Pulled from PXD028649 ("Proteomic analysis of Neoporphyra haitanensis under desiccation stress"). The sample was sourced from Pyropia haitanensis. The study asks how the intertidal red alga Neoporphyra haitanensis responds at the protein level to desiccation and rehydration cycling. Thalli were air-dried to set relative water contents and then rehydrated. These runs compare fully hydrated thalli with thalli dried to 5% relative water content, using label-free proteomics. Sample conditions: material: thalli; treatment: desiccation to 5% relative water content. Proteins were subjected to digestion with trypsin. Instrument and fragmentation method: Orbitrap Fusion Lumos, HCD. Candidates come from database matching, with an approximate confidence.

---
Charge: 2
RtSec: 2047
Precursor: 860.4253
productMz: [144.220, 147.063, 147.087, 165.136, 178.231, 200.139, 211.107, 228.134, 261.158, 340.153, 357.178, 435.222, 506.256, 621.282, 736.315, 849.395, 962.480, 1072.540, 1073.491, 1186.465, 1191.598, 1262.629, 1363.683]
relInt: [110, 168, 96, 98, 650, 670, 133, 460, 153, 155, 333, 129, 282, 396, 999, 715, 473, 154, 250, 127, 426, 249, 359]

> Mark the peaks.
y2: 261.158
y4: 435.222
y5: 506.256
y6: 621.282
y7: 736.315
y8: 849.395
y9: 962.480
y11: 1191.598
y12: 1262.629
y13: 1363.683
b2: 228.134
b3: 357.178
y10-18: 1072.540
y10-17: 1073.491
b2-17: 211.107
b3-17: 340.153
a2: 200.139

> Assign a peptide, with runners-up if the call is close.
NLETATQLLN[Deamidated]DASSNK
Chance of being right: 99%

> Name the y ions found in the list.
y2, y4, y5, y6, y7, y8, y9, y11, y12 and y13.